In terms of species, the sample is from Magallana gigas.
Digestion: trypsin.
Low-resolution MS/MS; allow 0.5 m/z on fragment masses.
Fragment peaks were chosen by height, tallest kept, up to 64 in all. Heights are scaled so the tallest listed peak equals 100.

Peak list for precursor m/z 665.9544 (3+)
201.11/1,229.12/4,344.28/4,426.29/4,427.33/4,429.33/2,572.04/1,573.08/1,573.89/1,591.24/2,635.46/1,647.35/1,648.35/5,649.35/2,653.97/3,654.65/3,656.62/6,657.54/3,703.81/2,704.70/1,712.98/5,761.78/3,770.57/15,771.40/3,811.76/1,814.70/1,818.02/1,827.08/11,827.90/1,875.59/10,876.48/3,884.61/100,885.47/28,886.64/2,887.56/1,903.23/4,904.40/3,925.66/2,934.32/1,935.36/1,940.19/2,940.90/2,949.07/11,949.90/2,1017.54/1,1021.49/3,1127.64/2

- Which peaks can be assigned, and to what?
  y_11++	648.35
y_12++ +E	712.98
y_13++ +D	770.57
y_14++ +L	827.08
y_15++ +D	884.61
y_16++ +E	949.07
b_2 +VE	229.12
b_3 +D	344.28
y_12-H2O++	703.81
y_15-H2O++	875.59

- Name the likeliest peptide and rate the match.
  VEDLDEDEEDDSKSKDK - 99%